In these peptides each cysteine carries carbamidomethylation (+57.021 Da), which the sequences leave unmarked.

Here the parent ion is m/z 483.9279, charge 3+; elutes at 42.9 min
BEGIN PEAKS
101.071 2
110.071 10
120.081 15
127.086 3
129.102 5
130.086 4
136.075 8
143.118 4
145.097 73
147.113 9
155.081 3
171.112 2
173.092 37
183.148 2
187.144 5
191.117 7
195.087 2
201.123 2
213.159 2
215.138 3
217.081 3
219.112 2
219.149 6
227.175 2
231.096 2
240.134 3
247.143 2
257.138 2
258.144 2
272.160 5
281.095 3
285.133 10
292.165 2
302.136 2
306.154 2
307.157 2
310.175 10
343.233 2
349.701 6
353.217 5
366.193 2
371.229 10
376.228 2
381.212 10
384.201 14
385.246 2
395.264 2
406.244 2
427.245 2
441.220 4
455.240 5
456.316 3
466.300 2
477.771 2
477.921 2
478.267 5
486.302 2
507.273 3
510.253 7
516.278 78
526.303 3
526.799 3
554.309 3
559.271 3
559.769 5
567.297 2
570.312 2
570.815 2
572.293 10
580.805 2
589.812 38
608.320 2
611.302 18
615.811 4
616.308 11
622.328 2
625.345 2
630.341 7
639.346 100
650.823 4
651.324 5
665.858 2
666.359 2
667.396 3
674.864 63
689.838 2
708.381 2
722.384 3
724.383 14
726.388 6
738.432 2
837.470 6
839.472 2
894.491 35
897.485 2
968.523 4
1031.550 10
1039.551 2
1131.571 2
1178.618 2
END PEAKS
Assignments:
639.346: y11^2
516.278: y9^2
145.097: a2
674.864: y12^2
589.812: y10^2
173.092: b2
894.491: y8
611.302: y5
120.081: immonium F
384.201: internal-VFH
724.383: y6
1031.550: y9
381.212: y3
310.175: y2
285.133: internal-FH
110.071: immonium H
147.113: y1
136.075: immonium Y
630.341: y11-H2O^2
510.253: y4
837.470: y7
726.388: b7
219.149: internal-VF-CO
187.144: internal-LT-CO
129.102: y1-H2O
272.160: b3
455.240: internal-AVFH
130.086: y1-NH3
441.220: internal-VFHG
143.118: internal-AV-CO
507.273: y9-H2O^2
155.081: b2-H2O
215.138: internal-LT
247.143: internal-VF
839.472: b8
580.805: y10-H2O^2
227.175: internal-LL
257.138: internal-FH-CO
302.136: internal-TEA
171.112: internal-AV
307.157: b6^2
477.921: precursor-H2O^3
666.359: y12-H2O^2+i
306.154: y5^2
708.381: b7-H2O
1178.618: y10
195.087: internal-HG
385.246: internal-GLLT
231.096: internal-TE
665.858: y12-H2O^2
292.165: y2-H2O
Best hit: TAVFHGLLTEAYK, probability 0.99
Chemical formula: C68H104N16O19
Monoisotopic mass: 1448.7664 Da
Mass error: -3.1 ppm
Backbone bonds with an ion: 12 of 12
Observed mass: 1448.762 Da

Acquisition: The sample: run type: standard. For these spectra the fragmentation method was HCD. The peptides are synthetic standards.